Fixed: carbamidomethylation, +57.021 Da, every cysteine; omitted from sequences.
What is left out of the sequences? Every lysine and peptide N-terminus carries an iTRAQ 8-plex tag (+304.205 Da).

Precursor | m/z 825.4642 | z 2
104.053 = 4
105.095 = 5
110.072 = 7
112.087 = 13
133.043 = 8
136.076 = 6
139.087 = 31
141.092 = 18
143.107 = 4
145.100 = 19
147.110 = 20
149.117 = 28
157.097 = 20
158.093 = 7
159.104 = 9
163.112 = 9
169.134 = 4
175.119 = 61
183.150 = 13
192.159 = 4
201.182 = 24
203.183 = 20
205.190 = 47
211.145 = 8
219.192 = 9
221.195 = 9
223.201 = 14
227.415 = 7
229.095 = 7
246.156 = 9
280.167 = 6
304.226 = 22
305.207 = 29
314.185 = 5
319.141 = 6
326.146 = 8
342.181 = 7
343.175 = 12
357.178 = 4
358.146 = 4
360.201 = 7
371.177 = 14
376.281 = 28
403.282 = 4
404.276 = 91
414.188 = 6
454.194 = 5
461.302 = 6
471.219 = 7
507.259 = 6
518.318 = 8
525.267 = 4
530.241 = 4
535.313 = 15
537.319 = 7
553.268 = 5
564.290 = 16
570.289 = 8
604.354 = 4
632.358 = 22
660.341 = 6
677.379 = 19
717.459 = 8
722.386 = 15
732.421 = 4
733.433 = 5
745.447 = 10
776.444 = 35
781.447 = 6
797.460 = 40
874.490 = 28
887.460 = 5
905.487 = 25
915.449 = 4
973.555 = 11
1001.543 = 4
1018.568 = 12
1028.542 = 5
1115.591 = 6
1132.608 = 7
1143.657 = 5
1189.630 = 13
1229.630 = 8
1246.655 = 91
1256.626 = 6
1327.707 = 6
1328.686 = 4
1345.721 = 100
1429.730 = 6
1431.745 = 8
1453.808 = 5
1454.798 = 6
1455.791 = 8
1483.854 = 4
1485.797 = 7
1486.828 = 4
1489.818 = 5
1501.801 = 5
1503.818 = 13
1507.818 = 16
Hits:
* VGGNIEVLGFNAR - 0.99
Modified residues: only the fixed ones; Formula: C66[13C]7H120N21[15N]O21; Precursor error: -3.9 ppm; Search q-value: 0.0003; Order taken from the database: none
Peak assignments: imm(R-NH3) (112.09); y1-NH3 (158.09); y1 (175.12); y2 (246.16); int. GFN (319.14); y3-NH3 (343.18); int. NIE (357.18); y3 (360.20); a1 (376.28); b1 (404.28); b2 (461.30); y4 (507.26); b3 (518.32); y5 (564.29); b4 (632.36); y6-NH3 (660.34); y6 (677.38); a5 (717.46); b5 (745.45); y7 (776.44); b6 (874.49); y8-H2O (887.46); y8 (905.49); b7 (973.56); y9-NH3 (1001.54); y9 (1018.57); y10-NH3 (1115.59); y10 (1132.61); b9 (1143.66); y11 (1189.63); y12-NH3 (1229.63); y12 (1246.66)

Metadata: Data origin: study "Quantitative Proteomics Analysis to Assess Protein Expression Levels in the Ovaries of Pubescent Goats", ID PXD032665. Organism: Capra hircus. Digestion was done with trypsin. Note that the instrument was Q Exactive HF.